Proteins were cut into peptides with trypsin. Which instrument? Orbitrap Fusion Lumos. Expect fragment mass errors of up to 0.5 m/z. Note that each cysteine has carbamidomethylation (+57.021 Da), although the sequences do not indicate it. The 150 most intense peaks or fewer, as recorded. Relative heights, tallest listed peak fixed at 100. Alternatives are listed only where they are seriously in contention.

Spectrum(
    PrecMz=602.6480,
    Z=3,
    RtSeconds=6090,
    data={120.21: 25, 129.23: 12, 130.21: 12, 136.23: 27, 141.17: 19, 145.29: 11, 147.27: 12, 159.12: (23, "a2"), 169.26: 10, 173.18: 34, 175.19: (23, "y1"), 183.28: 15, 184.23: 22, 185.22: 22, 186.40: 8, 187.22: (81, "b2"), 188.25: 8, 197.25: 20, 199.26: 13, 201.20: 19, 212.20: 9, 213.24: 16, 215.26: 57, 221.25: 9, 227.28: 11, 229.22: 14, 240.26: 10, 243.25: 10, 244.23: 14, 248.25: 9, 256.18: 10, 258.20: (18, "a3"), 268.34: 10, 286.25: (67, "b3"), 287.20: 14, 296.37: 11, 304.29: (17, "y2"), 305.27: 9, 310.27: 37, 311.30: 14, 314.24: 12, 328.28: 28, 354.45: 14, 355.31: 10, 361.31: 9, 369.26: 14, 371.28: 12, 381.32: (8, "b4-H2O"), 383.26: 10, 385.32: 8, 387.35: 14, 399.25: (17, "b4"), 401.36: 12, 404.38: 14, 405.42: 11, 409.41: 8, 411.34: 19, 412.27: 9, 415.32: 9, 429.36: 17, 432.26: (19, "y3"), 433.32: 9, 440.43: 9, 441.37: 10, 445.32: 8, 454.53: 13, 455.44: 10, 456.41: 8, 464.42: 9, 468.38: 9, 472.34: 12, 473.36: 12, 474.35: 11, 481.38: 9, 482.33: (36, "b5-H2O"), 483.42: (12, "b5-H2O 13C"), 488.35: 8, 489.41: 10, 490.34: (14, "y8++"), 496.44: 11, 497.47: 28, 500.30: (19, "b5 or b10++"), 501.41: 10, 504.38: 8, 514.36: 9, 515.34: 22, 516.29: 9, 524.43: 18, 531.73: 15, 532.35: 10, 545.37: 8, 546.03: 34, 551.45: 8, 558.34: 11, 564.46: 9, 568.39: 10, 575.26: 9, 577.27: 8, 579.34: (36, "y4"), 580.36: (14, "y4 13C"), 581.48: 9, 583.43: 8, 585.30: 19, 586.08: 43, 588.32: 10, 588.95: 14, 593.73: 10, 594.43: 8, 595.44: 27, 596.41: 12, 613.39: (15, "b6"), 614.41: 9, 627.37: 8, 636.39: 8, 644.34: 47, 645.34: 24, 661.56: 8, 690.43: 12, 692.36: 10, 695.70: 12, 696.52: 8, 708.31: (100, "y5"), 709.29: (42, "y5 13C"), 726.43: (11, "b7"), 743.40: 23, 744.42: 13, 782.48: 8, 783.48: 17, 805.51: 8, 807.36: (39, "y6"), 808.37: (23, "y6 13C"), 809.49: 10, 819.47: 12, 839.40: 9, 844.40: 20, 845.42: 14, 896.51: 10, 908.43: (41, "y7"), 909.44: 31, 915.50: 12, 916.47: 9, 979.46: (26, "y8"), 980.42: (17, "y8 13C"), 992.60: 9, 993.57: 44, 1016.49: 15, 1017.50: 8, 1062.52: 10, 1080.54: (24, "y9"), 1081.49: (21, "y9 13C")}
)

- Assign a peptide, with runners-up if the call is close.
  ADVLTLLTATVEM[Oxidation]QER - firm, 99%

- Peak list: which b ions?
  b2, b3, b4, b6 and b7.

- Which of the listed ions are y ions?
  y1, y2, y3, y4, y5, y6, y7, y8 and y9.